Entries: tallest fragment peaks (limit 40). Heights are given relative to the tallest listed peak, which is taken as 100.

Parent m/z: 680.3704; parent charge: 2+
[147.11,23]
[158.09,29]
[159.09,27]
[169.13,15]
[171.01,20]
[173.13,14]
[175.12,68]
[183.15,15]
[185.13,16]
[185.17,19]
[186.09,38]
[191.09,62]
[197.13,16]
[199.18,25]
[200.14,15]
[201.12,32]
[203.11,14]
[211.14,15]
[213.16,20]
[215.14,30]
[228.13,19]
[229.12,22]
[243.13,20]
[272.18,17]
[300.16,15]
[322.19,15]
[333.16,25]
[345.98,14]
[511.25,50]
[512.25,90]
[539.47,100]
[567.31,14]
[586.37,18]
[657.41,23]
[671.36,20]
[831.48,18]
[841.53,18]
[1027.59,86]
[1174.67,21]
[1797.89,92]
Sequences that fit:
* NAFGEALAALGAVR (confidence 90%)
Mods: none
Theoretical neutral mass: 1358.7306 Da
Error: -3.2 ppm
Share of listed intensity explained: 30%
Cleavages seen: 6 of 13
Source protein: Transketolase 2 (tktB, A0ABY3YVY9)
Measured neutral mass: 1358.726 Da
Order taken from the database: N1-A2, G4-E5, A6-L7, A9-V13
Fragment assignments: a2 at 158.09, y1 at 175.12, b2 at 186.09, int GAV at 228.13, b3 at 333.16, y6 at 586.37, y7 at 657.41, parent-H2O²⁺ at 671.36, y9 at 841.53, y11 at 1027.59, y12 at 1174.67

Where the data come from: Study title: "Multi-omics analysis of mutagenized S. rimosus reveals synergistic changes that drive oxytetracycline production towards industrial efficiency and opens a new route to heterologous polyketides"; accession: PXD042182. The sample was obtained from Streptomyces rimosus subsp. rimosus. Sample details: material: cells. Protein cleavage by trypsin. Instrument used: Q Exactive HF. Peaks come from MaxQuant's processed lists, in which most multiply charged fragments are given as 1+.